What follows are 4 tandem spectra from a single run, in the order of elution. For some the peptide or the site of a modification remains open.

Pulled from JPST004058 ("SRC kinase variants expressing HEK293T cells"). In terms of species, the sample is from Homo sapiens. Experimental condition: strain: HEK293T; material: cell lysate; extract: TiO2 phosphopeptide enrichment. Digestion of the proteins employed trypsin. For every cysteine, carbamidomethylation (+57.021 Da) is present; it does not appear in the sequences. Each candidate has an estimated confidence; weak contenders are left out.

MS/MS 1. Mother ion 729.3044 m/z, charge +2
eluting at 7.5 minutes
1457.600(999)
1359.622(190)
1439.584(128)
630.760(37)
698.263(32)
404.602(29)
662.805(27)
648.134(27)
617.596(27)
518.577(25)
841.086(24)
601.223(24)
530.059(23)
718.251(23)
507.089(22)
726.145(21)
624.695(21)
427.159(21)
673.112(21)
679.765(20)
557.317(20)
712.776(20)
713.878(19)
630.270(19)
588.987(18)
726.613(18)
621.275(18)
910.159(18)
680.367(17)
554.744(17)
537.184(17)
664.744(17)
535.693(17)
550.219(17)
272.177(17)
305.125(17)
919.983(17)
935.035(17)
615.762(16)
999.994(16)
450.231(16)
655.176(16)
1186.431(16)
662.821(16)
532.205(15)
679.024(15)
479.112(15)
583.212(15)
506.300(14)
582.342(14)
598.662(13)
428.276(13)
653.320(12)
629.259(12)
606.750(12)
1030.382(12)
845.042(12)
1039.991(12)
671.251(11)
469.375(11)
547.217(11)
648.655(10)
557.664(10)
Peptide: RKECCS[Phospho]ERPR 20%; else NSSSSSS[Phospho]PSERPR 15%; else NSSSSSSPS[Phospho]ERPR 10%; else other 55%
Observed mass: 1456.594 Da
Annotation under the best match: 428.276 -> y3 +RPR, 557.317 -> y4 +E, 1186.431 -> b8

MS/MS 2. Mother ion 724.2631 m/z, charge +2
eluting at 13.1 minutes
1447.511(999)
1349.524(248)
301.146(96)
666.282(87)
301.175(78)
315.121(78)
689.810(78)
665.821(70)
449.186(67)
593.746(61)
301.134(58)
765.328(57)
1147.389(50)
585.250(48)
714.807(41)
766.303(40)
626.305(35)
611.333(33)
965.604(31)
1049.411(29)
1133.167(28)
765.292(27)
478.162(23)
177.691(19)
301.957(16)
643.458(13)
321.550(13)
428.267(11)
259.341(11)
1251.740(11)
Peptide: YHSQS[Phospho]PSMCDR 75%; else YHS[Phospho]QSPSMCDR 15%
Observed mass: 1446.512 Da
Annotation under the best match: 765.292 -> y6, 1147.389 -> y9 +SQS[Phospho], 301.134 -> b2 +YH, 1049.411 -> y9-H3PO4, 593.746 -> y10-H3PO4++, 585.250 -> b5-H3PO4, 1447.511 -> parent

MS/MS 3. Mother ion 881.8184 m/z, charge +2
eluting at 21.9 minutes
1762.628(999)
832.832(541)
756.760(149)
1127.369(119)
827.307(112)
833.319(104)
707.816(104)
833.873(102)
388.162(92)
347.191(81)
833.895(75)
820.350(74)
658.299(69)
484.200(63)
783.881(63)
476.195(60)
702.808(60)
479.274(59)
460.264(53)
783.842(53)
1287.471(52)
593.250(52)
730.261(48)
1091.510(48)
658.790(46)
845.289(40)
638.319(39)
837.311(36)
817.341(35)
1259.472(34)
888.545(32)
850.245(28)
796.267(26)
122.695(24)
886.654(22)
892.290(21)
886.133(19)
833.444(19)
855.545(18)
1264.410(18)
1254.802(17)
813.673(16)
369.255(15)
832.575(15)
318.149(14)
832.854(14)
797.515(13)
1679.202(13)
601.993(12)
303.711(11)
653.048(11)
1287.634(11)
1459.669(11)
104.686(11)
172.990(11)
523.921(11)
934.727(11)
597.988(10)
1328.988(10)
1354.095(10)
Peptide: YSHS[Phospho]YLSDSDT[Phospho]EAK 20%; else YSHS[Phospho]YLSDS[Phospho]DTEAK 20%; else YSHSY[Phospho]LSDSDT[Phospho]EAK 15%; else YSHSYLS[Phospho]DSDT[Phospho]EAK 10%; else other 35%
Observed mass: 1761.622 Da
Annotation under the best match: 347.191 -> y3 +EAK, 730.261 -> y6 +SDT[Phospho], 845.289 -> y7 +D, 756.760 -> y12++, 388.162 -> b3 +YSH, 820.350 -> b7-H3PO4, 832.832 -> parent-H3PO4++

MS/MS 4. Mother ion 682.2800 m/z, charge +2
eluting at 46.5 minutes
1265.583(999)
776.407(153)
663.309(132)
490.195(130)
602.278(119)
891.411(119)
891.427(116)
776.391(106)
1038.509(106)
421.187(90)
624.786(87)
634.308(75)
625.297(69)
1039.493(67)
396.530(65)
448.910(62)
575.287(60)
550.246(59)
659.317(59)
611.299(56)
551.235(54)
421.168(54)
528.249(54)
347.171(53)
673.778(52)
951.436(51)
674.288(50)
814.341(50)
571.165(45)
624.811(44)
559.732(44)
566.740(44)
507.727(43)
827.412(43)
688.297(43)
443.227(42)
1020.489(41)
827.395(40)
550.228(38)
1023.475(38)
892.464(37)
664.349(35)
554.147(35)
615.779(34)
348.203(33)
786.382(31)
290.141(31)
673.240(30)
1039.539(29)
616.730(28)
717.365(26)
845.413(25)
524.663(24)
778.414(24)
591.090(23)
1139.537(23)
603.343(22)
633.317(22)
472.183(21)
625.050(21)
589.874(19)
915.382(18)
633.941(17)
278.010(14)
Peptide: S[Phospho]GTFDLLEMDR 85%; else SGT[Phospho]FDLLEMDR 10%
Chemical formula: C54H87N14O23PS; Share of listed intensity explained: 23%; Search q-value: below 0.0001; Observed mass: 1362.545 Da; Order not fixed by the main ion series: S1-G2, D10-R11
Annotation under the best match: 290.141 -> y2 +DR, 421.187 -> y3 +M, 550.228 -> y4 +E, 663.309 -> y5 +L, 776.391 -> y6 +L, 891.427 -> y7 +D, 1038.509 -> y8 +F, 1139.537 -> y9 +T, 814.341 -> b7, 1020.489 -> y8-H2O, 490.195 -> b5-H3PO4, 845.413 -> b8-H3PO4, 673.778 -> parent-NH3++, 421.168 -> internal-GTFD